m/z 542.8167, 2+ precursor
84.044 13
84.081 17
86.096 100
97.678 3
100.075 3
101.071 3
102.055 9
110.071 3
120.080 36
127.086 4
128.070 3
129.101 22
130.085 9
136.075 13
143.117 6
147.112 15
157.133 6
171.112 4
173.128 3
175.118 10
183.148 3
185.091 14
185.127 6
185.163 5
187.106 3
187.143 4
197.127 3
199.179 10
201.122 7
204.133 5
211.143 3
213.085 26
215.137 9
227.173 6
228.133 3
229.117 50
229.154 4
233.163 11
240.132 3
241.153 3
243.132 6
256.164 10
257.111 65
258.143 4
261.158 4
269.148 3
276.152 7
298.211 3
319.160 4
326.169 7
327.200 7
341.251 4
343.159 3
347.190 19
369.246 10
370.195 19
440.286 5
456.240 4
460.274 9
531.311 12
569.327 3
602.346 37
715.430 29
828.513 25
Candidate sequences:
#1 [+26.0157]-TELIAAIAEK, medium
Neutral mass: 1083.619 Da
What each peak is: 147.112: y1+, 276.152: y2+, 347.190: y3+, 460.274: y4+, 531.311: y5+, 602.346: y6+, 715.430: y7+, 828.513: y8+, 128.070: b1+, 257.111: b2+, 370.195: b3+, 129.101: y1-H2O+, 130.085: y1-NH3+, 258.143: y2-H2O+, 100.075: a1+, 229.117: a2+, 157.133: internal-IA-CO, 185.127: internal-IA, 199.179: internal-LI-CO, 215.137: internal-EL-CO, 227.173: internal-LI, 243.132: internal-EL, 256.164: internal-IAA, 298.211: internal-LIA, 327.200: internal-AAIA, 369.246: internal-LIAA, 84.044: immonium E-H2O, 84.081: immonium K-NH3, 86.096: immonium L/I, 102.055: immonium E

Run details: Digest: trypsin. MS2 spectra: HCD, acquired on Q Exactive Plus.